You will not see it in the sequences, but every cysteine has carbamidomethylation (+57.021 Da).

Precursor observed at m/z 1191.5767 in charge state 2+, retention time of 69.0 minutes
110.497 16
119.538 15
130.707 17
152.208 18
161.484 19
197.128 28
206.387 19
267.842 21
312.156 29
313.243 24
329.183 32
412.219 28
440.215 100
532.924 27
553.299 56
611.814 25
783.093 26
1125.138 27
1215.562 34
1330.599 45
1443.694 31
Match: [Delta:H(2)C(2)]-VADQISDALLDQFLAYDDTSR
Probability: 0.40
Close rivals: something else (prob. 0.60)
Precursor neutral mass: 2381.139 Da
Marked peaks: 197.128 b2 | 312.156 b3 | 329.183 int. QIS | 412.219 a4 | 440.215 b4 | 553.299 b5 | 1215.562 y10 | 1330.599 y11 | 1443.694 y12

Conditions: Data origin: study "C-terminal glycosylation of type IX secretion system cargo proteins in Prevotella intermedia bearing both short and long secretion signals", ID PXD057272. The sample comes from Prevotella intermedia ATCC 25611 = DSM 20706. Experimental condition: strain: ATCC 25611; medium: brain-heart infusion and tryptic soy broth with hemin, vitamin K and cysteine; time: 24 h growth. Protein cleavage by trypsin. What were the spectra measured on? Orbitrap Fusion Lumos.